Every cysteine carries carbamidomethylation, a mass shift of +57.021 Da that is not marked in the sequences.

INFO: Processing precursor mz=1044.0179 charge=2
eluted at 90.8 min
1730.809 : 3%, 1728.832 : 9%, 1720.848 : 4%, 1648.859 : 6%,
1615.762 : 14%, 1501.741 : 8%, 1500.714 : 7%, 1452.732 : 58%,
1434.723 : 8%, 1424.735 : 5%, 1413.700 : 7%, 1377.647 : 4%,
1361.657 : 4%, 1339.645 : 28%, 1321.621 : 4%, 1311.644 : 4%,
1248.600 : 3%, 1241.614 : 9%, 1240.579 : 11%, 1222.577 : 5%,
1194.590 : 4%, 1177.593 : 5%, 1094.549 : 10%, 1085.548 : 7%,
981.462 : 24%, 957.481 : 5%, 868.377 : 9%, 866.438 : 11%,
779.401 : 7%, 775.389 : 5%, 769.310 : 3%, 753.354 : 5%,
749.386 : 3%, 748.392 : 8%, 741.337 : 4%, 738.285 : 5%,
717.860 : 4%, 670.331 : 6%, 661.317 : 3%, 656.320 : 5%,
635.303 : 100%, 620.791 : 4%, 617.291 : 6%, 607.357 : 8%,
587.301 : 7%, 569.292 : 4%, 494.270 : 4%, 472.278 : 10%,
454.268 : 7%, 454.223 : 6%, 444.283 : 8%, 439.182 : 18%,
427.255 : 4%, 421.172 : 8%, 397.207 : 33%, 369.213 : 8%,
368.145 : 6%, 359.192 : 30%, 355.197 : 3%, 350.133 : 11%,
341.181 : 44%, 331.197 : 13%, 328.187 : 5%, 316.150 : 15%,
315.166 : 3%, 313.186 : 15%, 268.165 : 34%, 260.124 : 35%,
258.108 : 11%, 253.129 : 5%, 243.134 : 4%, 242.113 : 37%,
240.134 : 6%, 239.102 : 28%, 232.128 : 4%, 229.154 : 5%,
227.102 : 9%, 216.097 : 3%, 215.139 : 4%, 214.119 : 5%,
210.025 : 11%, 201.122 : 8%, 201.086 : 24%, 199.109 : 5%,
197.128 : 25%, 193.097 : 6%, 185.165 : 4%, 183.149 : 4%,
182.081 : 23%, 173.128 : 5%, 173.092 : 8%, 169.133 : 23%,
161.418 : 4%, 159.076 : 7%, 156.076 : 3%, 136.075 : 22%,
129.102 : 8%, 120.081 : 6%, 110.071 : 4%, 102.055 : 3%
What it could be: {"TGTVIDSGDGVTHVIPVAEGY": "very strong, 99%"}
Modifications: none
Precursor error: -0.3 ppm
Explained intensity: 75%
Cleavages seen: 15 of 20
Precursor neutral mass: 2086.021 Da
Stretches of unproven order: T1-G2, G8-V11, T12-H13
Interpreted peaks: y6 (635.30), b15 (1452.73), b4-H2O (341.18), b3-H2O (242.11), b3 (260.12), internal PVA (268.17), internal PVAE (397.21), b4 (359.19), y2 (239.10), b14 (1339.65), internal PV (197.13), internal AE (201.09), y1 (182.08), internal PV-CO (169.13), Y immonium (136.08), y4 (439.18), internal IDS (316.15), y16 (1615.76), a4 (331.20), y3-H2O (350.13), b13 (1240.58), internal AEG (258.11), b5 (472.28), y17 (1728.83), a5 (444.28), y4-H2O (421.17), internal TV (201.12), b15-H2O (1434.72), internal AE-CO (173.09), y7 (748.39), b5-H2O (454.27), y15 (1500.71), b2 (159.08), b6 (587.30), y14 (1413.70), y10 (1085.55), b14^2 (670.33), y3 (368.15), b17 (1648.86), y6-H2O (617.29), internal VID (328.19), a15 (1424.74), internal TV-CO (173.13), b7-H2O (656.32), b16^2 (775.39), b13-H2O (1222.58), a14 (1311.64), b6-H2O (569.29), H immonium (110.07), a3 (232.13), b15-H2O^2 (717.86), b14-H2O (1321.62), b13^2 (620.79), E immonium (102.06), b14-H2O^2 (661.32)

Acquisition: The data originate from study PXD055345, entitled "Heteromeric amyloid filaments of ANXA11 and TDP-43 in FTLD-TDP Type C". The sample comes from Homo sapiens. Digestion protease: chymotrypsin. Fragmentation by HCD; spectra measured on Q Exactive Plus.